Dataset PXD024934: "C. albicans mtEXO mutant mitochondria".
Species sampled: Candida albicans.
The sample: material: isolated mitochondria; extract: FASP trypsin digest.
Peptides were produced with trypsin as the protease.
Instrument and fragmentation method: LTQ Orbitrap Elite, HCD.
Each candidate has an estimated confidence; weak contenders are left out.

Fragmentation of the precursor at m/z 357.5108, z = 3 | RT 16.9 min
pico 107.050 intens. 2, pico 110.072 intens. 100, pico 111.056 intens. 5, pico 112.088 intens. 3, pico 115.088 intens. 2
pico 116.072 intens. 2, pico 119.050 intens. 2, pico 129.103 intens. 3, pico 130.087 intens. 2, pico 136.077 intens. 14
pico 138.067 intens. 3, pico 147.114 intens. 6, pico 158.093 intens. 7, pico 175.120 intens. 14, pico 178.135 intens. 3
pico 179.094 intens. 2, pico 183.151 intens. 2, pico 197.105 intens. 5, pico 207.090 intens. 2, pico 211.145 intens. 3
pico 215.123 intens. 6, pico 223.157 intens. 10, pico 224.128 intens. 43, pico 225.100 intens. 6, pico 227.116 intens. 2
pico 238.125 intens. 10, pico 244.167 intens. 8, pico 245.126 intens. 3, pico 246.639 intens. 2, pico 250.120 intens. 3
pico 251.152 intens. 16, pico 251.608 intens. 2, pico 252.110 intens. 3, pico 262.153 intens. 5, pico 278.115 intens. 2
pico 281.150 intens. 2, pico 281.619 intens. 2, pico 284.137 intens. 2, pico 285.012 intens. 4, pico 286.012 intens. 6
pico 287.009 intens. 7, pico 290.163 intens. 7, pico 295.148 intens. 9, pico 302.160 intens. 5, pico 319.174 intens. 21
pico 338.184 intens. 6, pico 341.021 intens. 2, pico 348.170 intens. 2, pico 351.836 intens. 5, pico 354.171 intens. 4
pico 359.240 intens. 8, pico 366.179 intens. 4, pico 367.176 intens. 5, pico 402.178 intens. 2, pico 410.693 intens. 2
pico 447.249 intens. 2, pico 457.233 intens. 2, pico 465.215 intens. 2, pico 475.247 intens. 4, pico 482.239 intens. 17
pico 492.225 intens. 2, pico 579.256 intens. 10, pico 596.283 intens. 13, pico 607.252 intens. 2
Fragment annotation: y1 +R at 175.120; y2 +S at 262.153; y3 +G at 319.174; y4 +Y at 482.239; y5 +N at 596.283; y6 2+ +H at 367.176; y7 2+ +S at 410.693; b2 +HL at 251.152; b3 +S at 338.184; b4 +H at 475.247; b4 2+ at 238.125; b5 2+ +N at 295.148; y1-NH3 at 158.093; y2-NH3 at 245.126; y4-NH3 at 465.215; y5-NH3 at 579.256; y7-NH3 2+ at 402.178; b4-H2O at 457.233; a2 at 223.157; a4 at 447.249; p-NH3 3+ at 351.836; internal SH-CO at 197.105; internal SH-H2O at 207.090; internal SH at 225.100; internal NY-CO at 250.120; internal HN at 252.110; internal NY at 278.115; imm. H at 110.072; imm. R-NH3 at 112.088; imm. Y at 136.077
Best match: HLSHNYGSR, firm
Chemical formula: C45H67N17O14; Backbone bonds with an ion: 7 of 8; Protein: Glycerol-3-phosphate dehydrogenase (GUT2, A0A1D8PMP1); Residues: 508-516; Measured neutral mass: 1069.511 Da